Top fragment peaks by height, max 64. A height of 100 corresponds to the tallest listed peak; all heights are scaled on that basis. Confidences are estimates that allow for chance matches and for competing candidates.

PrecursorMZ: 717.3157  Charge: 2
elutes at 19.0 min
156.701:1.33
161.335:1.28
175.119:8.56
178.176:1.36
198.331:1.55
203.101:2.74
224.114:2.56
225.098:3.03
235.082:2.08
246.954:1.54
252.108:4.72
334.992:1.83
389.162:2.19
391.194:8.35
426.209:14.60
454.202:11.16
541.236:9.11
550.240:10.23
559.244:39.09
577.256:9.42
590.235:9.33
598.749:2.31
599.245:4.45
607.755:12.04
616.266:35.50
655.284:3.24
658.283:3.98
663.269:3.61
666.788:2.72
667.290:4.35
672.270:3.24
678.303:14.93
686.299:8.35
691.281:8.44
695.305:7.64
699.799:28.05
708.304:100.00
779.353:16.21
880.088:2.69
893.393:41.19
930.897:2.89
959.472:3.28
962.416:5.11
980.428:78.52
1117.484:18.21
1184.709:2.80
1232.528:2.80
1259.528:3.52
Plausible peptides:
1. TTNHSNTTGESER (confidence 99%)
PTMs: none | Precursor error: -0.7 ppm | Intensity explained: 82% | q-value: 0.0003 | Measured neutral mass: 1432.617 Da
Annotated peaks:
mz,ion
175.12,y_1+ +R
391.19,y_3+ +SE
577.26,y_5+ +GE
678.30,y_6+ +T
779.35,y_7+ +T
893.39,y_8+ +N
980.43,y_9+ +S
1117.48,y_10+ +H
559.24,y_10++
616.27,y_11++ +N
666.79,y_12++ +T
203.10,b_2+ +TT
454.20,b_4+ +NH
541.24,b_5+ +S
655.28,b_6+ +N
1259.53,b_12+
962.42,y_9-H2O+
550.24,y_10-H2O++
607.76,y_11-NH3++
658.28,y_12-NH3++
426.21,a_4+
708.30,precursor-H2O++
224.11,internal NH-CO
225.10,internal HS
252.11,internal NH
667.29,y_12++ M+1

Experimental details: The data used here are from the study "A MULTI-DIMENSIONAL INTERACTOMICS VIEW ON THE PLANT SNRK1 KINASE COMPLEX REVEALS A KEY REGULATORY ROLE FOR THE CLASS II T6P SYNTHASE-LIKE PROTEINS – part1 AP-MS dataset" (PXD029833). Source species: Arabidopsis thaliana. The study maps the protein interaction landscape of the plant SnRK1 kinase complex in Arabidopsis. This part holds affinity purification–mass spectrometry runs of GSrhino-tagged SnRK1 subunits and interactors, expressed in cell cultures or seedlings, with some experiments using DSP cross-linking or digitonin. Digestion enzyme: trypsin.